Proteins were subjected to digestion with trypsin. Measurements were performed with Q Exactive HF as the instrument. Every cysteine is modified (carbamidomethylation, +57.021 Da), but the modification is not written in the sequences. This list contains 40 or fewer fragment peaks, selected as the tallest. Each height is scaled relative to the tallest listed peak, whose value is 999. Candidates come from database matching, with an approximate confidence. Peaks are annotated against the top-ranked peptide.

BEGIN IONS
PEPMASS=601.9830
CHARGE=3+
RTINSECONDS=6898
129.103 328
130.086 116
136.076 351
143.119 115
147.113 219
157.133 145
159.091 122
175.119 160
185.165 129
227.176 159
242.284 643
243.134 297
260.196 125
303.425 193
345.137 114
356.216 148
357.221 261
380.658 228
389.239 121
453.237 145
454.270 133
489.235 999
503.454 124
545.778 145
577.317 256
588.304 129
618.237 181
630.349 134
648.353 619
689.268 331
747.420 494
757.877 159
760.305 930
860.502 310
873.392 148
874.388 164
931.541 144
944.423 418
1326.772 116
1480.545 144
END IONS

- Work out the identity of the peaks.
  * 129.103 = y1-H2O
* 130.086 = y1-NH3
* 136.076 = immonium Y
* 147.113 = y1
* 243.134 = internal-IE
* 345.137 = b6++
* 380.658 = b7++
* 389.239 = y3
* 577.317 = y5
* 618.237 = b5
* 630.349 = y6-H2O
* 648.353 = y6
* 689.268 = b6
* 747.420 = y7
* 760.305 = b7
* 860.502 = y8
* 873.392 = b8
* 874.388 = b8 isotope
* 931.541 = y9
* 944.423 = b9

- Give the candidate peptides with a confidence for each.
  HADYMAALALVATSIEK, secure, 99%

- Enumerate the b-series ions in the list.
  b5, b6, b7, b8 and b9.